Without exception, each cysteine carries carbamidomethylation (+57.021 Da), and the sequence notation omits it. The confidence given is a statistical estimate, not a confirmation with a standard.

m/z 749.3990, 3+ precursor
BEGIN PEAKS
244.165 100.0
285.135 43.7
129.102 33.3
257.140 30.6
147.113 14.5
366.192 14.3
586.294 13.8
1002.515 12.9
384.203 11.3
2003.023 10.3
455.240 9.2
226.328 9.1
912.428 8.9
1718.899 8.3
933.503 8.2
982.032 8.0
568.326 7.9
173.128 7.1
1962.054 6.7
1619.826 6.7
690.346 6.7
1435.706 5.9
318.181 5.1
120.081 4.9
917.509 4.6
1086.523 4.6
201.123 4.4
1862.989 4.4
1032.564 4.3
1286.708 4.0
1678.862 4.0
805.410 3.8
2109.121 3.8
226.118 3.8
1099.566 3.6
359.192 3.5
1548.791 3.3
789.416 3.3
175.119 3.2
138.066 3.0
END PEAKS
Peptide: HFVALSTNTDKVKEFGIDPK
Chance of being right: 99%
Other candidates: none found
PTMs: none; Monoisotopic mass: 2245.1743 Da; Mass error: +0.4 ppm; Cleavages seen: 12 of 19; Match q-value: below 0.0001; Source protein: Glucose-6-phosphate isomerase (Gpi, Q6P6V0); Location: 242-261; Organism: Rattus norvegicus; Order taken from the database: S6-D10, E14-I17
Fragment ions:
* 120.081 = imm F
* 129.102 = y1-H2O+
* 147.113 = y1+
* 173.128 = int(LS-CO)
* 201.123 = int(LS)
* 244.165 = y2+
* 257.140 = a2+
* 285.135 = b2+
* 318.181 = int(FVA)
* 359.192 = y3+
* 366.192 = b3-H2O+
* 384.203 = b3+
* 455.240 = b4+
* 568.326 = b5+
* 805.410 = y7+
* 933.503 = y8+
* 1032.564 = y9+
* 1086.523 = b10+
* 1678.862 = y15+
* 1862.989 = y17+
* 1962.054 = y18+
* 2003.023 = b18+
* 2109.121 = y19+

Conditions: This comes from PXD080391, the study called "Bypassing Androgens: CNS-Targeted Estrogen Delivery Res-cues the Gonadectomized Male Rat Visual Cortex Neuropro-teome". Sampled organism(s): Rattus norvegicus. Experimental condition: strain: Brown Norway; material: visual cortex. The protease used was trypsin. The measurements were made on Orbitrap Exploris 480.